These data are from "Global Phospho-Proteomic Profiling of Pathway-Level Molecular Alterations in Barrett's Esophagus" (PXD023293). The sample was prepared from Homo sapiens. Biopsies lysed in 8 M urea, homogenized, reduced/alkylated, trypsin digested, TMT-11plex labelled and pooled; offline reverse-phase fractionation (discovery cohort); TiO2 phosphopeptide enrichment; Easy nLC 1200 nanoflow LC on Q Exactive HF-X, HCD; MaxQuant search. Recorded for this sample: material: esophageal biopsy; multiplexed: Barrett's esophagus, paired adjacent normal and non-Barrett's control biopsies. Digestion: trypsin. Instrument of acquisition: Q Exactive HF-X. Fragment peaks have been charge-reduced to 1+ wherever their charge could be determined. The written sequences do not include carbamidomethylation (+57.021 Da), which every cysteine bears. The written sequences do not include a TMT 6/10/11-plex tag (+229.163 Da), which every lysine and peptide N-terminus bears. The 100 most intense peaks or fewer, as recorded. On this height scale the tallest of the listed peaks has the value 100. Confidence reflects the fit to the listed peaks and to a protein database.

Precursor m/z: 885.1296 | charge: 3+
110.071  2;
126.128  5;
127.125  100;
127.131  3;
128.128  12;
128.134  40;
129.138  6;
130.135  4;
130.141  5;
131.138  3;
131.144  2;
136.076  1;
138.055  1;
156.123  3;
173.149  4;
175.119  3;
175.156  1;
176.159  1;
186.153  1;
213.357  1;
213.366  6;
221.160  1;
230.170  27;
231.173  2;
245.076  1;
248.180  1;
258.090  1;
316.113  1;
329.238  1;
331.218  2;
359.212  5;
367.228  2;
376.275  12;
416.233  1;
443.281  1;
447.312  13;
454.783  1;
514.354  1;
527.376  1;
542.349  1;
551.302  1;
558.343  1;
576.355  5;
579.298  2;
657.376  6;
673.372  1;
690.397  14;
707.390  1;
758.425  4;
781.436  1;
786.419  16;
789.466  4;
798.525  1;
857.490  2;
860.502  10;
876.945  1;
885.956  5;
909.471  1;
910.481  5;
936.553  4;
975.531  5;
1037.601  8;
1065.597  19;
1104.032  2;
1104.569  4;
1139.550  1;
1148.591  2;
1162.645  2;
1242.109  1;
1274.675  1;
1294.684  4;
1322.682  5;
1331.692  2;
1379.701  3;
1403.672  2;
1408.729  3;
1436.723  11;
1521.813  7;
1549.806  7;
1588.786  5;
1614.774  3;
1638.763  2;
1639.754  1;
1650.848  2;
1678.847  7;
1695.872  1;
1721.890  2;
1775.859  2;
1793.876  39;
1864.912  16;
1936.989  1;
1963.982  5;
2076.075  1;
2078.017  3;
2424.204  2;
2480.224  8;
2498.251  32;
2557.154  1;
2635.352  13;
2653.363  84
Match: EGYKEPCGGLEDAVNEAK, 0.99
Modified residues: only the fixed ones
Calculated monoisotopic mass: 2652.3674 Da
Precursor mass error: -0.1 ppm
Explained intensity: 79%
Bonds covered: 17 of 17
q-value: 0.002
Species: Homo sapiens
Observed mass: 2652.367 Da
Peak identities:
y1: 376.275
y2: 447.312
y3: 576.355
y4: 690.397
y5: 789.466
y6: 860.502
y7: 975.531
y8: 1104.569
y10: 1274.675
y11: 1331.692
y13: 1588.786
b1: 359.212
b2: 416.233
b3: 579.298
b4: 936.553
b5: 1065.597
b6: 1162.645
b7: 1322.682
b8: 1379.701
b9: 1436.723
b10: 1549.806
b11: 1678.847
b12: 1793.876
b13: 1864.912
b14: 1963.982
b15: 2078.017
b16(2+): 1104.032
b17(2+): 1139.550
y3-18: 558.343
y4-17: 673.372
b12-18: 1775.859
a1: 331.218
a3: 551.302
a5: 1037.601
a7: 1294.684
a9: 1408.729
a10: 1521.813
a11: 1650.848
precursor: 2653.363
int(ED): 245.076
int(PC): 258.090
int(EDA): 316.113
int(GYKE): 707.390
imm(Y): 136.076
whole tag: 230.170
reporter: 126.128
reporter: 127.125
reporter: 127.131
reporter: 128.128
reporter: 128.134
reporter: 129.138
reporter: 130.135
reporter: 130.141
reporter: 131.138
reporter: 131.144
whole tag iso1: 231.173